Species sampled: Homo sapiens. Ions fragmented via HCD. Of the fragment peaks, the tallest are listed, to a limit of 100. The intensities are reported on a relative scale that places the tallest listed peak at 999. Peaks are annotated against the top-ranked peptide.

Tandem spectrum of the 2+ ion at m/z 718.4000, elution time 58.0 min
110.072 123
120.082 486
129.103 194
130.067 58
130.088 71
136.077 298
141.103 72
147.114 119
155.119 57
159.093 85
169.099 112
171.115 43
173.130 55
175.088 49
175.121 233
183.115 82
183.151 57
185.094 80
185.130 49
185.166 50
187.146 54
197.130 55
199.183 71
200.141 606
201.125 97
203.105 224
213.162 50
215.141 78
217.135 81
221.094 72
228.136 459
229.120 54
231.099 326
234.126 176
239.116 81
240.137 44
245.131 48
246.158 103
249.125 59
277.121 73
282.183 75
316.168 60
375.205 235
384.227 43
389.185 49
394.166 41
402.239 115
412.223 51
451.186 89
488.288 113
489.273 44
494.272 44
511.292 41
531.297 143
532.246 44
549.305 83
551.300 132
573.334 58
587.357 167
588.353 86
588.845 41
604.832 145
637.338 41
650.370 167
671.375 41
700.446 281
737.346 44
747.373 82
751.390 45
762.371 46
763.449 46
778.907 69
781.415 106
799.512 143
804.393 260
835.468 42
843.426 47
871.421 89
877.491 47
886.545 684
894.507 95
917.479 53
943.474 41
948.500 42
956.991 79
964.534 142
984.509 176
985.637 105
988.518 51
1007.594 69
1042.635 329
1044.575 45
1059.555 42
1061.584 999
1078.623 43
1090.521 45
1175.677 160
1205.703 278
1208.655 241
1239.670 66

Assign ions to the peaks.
[(136.077, "imm Y"), (175.121, "y1"), (203.105, "a2"), (231.099, "b2"), (246.158, "y2"), (375.205, "y3"), (394.166, "b3"), (451.186, "b4"), (488.288, "y4"), (532.246, "b5-H2O"), (587.357, "y5"), (700.446, "y6"), (799.512, "y7"), (886.545, "y8"), (1042.635, "y10"), (1205.703, "y11")]

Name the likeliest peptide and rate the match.
TEYGVSVLVLEAR
Reliability: near certain
Lower-ranked matches: n/a

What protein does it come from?
Amine oxidase [flavin-containing] A (MAOA, P21397), residues 33 to 45.